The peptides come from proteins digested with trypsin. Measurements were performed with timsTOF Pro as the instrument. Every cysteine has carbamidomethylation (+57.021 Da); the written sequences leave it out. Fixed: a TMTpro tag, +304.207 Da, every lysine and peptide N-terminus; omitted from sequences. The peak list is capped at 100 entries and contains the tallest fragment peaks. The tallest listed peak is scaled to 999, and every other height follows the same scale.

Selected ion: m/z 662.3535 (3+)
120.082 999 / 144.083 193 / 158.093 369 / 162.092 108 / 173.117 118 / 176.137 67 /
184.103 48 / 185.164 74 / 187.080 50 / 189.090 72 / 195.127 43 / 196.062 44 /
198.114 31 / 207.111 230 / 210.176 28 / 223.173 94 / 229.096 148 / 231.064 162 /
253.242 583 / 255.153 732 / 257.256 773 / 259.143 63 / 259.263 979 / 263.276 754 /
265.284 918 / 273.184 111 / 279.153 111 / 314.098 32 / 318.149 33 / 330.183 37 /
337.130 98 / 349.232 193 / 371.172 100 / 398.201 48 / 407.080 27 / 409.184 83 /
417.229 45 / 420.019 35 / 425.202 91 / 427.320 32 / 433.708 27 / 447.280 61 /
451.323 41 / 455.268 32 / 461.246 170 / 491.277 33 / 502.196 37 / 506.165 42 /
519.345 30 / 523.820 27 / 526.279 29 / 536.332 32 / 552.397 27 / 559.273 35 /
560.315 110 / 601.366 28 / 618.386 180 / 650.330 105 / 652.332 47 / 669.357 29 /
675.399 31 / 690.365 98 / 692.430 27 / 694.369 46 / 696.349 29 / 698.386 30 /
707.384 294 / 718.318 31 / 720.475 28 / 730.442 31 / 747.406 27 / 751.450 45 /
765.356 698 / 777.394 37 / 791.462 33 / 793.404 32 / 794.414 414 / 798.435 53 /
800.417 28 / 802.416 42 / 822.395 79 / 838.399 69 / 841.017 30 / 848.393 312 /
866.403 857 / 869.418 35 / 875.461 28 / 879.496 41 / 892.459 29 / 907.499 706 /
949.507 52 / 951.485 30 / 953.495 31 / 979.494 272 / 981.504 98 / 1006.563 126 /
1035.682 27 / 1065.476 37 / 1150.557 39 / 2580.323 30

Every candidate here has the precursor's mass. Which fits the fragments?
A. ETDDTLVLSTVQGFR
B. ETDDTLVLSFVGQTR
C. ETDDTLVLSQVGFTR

Best fit: B
b and y ions matched: 8 for A, 10 for B and 8 for C.

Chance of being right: 0.99
What each peak is: {"immonium F": 120.082, "b(5)+": 866.403, "y(8)+": 907.499, "b(4)+": 765.356, "y(7)+": 794.414, "y(1)-NH3+": 158.093, "b(5)-H2O+": 848.393, "y(6)+": 707.384, "b(6)+": 979.494, "y(4)+": 461.246, "y(9)+": 1006.563, "y(5)+": 560.315, "b(3)+": 650.330, "y(2)-NH3+": 259.143, "y(7)-NH3+": 777.394}